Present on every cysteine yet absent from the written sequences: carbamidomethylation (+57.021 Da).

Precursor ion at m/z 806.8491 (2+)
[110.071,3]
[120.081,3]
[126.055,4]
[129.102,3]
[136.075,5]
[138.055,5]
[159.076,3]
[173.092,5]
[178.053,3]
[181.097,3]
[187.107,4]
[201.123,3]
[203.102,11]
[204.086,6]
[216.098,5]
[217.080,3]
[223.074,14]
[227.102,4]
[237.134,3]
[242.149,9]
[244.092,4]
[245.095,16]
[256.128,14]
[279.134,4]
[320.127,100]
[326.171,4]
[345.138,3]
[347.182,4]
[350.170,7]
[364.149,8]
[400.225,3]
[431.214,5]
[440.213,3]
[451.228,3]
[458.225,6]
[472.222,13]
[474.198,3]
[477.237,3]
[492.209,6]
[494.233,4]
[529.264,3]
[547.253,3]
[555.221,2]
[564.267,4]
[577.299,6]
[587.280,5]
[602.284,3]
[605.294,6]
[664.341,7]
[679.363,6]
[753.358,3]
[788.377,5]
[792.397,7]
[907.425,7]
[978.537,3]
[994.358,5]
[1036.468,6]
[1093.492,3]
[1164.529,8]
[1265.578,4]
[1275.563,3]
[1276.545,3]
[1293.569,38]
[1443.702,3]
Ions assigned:
223.074 → y2
320.127 → y3
237.134 → b2
494.233 → b4
664.341 → b6
792.397 → b7
907.425 → b8
1036.468 → b9
1093.492 → b10
547.253 → b10^2
1164.529 → b11
1293.569 → b12
159.076 → y2-CH4SO
256.128 → y3-CH4SO
347.182 → b3-H2O
1275.563 → b12-H2O
1276.545 → b12-NH3
1265.578 → a12
216.098 → internal-QD-CO
227.102 → internal-EP
242.149 → internal-LQ
244.092 → internal-QD
245.095 → internal-PM[Oxidation]
110.071 → H immonium
Possible peptides:
1. HVQEGLQDEGAEPM[Oxidation]G (confidence 99%)
Formula: C65H101N19O27S; Calculated monoisotopic mass: 1611.6835 Da; Share of listed intensity explained: 60%; Cleavages seen: 10 of 14; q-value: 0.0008; Neutral mass: 1611.684 Da; Order not shown by the fragments: H1-V2, Q3-E4, G5-L6, M14-G15

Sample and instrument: Sample origin: Mus musculus. Peptides analyzed as is, no protease digest. Which instrument? Q Exactive.